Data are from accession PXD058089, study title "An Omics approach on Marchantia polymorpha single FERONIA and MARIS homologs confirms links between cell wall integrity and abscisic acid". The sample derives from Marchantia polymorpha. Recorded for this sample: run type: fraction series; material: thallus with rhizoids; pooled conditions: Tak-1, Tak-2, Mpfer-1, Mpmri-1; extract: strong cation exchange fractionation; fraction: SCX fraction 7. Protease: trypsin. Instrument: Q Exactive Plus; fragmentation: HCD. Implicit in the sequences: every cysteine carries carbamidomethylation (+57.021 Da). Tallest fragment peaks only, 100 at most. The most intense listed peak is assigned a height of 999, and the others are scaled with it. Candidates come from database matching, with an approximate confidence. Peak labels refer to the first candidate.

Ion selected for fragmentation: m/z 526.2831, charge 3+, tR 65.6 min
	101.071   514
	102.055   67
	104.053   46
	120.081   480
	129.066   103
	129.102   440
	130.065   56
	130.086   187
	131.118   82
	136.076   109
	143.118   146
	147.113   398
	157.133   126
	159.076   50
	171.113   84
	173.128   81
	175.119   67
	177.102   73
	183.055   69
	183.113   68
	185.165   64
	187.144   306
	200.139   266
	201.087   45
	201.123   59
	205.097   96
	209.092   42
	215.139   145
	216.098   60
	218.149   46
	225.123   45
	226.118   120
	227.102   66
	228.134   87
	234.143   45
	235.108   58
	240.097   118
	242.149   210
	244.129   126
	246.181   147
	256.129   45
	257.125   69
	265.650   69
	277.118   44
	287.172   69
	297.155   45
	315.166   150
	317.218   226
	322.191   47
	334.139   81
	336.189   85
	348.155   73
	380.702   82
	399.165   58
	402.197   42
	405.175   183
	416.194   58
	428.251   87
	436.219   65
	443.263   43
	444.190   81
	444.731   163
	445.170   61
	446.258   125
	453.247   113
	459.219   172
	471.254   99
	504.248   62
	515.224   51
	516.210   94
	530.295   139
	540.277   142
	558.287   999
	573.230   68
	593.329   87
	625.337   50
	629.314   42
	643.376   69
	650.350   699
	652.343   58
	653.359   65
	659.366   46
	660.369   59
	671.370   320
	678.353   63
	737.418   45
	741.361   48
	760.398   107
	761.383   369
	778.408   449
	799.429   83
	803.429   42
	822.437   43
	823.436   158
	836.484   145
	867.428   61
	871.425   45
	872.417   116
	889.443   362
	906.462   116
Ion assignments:
* 101.07 = imm(Q)
* 102.06 = imm(E)
* 120.08 = imm(F)
* 129.07 = int(AG)
* 129.10 = y(1)-H2O
* 130.09 = y(1)-NH3
* 143.12 = int(AV-CO)
* 147.11 = y(1)
* 159.08 = int(SA)
* 171.11 = int(AV)
* 177.10 = int(GF-CO)
* 201.09 = int(EA)
* 205.10 = int(GF)
* 216.10 = int(SAG)
* 226.12 = b(2)-H2O
* 227.10 = b(2)-NH3
* 228.13 = int(AGV)
* 242.15 = int(LQ)
* 244.13 = b(2)
* 246.18 = y(2)
* 257.13 = int(QQ)
* 277.12 = int(FE)
* 287.17 = int(KSA)
* 315.17 = int(SAGV)
* 317.22 = y(3)
* 334.14 = int(GFE)
* 336.19 = b(7)²⁺
* 348.16 = int(FEA)
* 380.70 = y(7)-H2O²⁺
* 402.20 = b(4)
* 405.18 = int(GFEA)
* 428.25 = y(4)-H2O
* 444.73 = y(8)-H2O²⁺
* 446.26 = y(4)
* 459.22 = b(5)
* 530.30 = a(6)
* 540.28 = b(6)-H2O
* 558.29 = b(6)
* 593.33 = y(5)
* 643.38 = a(7)
* 650.35 = y(6)
* 653.36 = b(7)-H2O
* 671.37 = b(7)
* 760.40 = y(7)-H2O
* 761.38 = y(7)-NH3
* 778.41 = y(7)
* 799.43 = b(8)
* 889.44 = y(8)-NH3
* 906.46 = y(8)
Best hit: DKSAGVLQQGFEAVK (0.98)
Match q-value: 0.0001 | Protein: Uncharacterized protein (AXG93_4698s1110, A0A176VJF9) | Protein positions: 195-209 | Neutral mass: 1575.827 Da | Order not shown by the fragments: D1-K2, S3-A4